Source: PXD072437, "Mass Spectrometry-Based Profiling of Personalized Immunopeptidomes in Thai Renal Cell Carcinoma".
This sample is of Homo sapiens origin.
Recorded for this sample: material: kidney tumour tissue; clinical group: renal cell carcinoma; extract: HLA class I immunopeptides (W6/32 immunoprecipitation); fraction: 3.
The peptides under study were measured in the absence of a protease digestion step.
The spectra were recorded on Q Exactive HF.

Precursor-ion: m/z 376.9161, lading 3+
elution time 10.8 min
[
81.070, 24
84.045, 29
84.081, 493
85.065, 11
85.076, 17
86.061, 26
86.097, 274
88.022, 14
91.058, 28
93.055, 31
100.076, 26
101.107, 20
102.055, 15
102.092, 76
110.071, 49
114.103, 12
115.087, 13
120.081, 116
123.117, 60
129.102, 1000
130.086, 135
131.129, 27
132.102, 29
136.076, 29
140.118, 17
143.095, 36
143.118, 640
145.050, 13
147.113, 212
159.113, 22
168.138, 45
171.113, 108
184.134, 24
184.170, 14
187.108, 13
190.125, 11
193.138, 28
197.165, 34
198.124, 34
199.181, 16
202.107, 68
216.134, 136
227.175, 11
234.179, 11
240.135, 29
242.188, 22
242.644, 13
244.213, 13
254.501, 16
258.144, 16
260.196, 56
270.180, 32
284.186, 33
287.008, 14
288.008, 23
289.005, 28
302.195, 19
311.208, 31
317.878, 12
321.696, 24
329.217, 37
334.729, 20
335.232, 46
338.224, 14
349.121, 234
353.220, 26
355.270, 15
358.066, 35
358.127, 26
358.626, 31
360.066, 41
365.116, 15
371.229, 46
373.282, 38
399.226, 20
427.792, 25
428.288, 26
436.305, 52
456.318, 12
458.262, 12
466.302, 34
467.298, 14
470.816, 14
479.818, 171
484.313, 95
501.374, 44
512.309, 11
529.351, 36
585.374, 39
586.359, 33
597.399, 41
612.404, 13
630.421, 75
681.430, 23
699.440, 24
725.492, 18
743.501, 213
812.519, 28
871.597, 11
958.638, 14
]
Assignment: AVSKLEKLLK (confidence 0.99)
Formula: C52H97N13O14
From protein: Pericentrin (PCNT, O95613)
Neutral mass: 1127.726 Da
Annotation:
  84.05 imm(E-H2O)
  84.08 imm(K-NH3)
  86.10 imm(L/I)
  101.11 imm(K)
  102.06 imm(E)
  129.10 y1-H2O
  130.09 y1-NH3
  143.12 a2
  147.11 y1
  171.11 b2
  240.14 b3-H2O
  242.19 y2-H2O
  258.14 b3
  260.20 y2
  311.21 internal-SKL-H2O
  329.22 internal-SKL
  353.22 internal-KLE-H2O
  355.27 y3-H2O
  371.23 internal-KLE
  373.28 y3
  427.79 y7-NH3++
  428.29 internal-VSKL
  436.31 y7++
  458.26 internal-SKLE
  470.82 y8-H2O++
  479.82 y8++
  484.31 internal-LEKL
  501.37 y4
  529.35 y9++
  612.40 y5-H2O
  630.42 y5
  725.49 y6-H2O
  743.50 y6
  871.60 y7
  958.64 y8